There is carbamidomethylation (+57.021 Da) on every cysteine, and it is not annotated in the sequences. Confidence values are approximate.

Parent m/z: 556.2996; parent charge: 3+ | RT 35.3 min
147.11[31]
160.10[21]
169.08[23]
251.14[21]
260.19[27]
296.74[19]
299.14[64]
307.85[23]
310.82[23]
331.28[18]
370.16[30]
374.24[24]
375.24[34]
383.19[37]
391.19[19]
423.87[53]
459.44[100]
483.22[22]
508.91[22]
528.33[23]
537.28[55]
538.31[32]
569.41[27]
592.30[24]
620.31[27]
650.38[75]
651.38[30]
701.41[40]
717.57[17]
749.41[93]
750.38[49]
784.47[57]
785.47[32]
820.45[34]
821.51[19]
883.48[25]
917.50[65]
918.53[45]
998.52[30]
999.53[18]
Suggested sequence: VAAKNALESYT[Dehydrated]YNIK (likely, 75%) / VAAKNALE[Dehydrated]SYTYNIK (unlikely, 5%)
The site of the modification is ambiguous.
Protein: Heat shock-related 70 kDa protein 2 (HSPA2, P54652)
Protein positions: 539-553
Species: Homo sapiens
Neutral mass: 1665.877 Da
Interpreted peaks, taking the likeliest candidate: 147.11 is y1; 260.19 is y2; 374.24 is y3; 537.28 is y4; 620.31 is y5; 310.82 is y5^2; 592.30 is y10^2; 784.47 is y14^2; 370.16 is b4

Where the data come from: Sample species: Homo sapiens. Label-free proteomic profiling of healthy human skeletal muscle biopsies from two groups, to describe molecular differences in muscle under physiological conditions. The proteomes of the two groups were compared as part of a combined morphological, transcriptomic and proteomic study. Sample conditions: material: skeletal muscle biopsy; clinical group: healthy (no neuromuscular disorder); extract: whole tissue protein lysate, tryptic digest. Digestion of the proteins employed trypsin. Precursors were fragmented using HCD; instrument: Orbitrap Fusion Lumos. Fragment masses are of low resolution, good to about 0.5 m/z.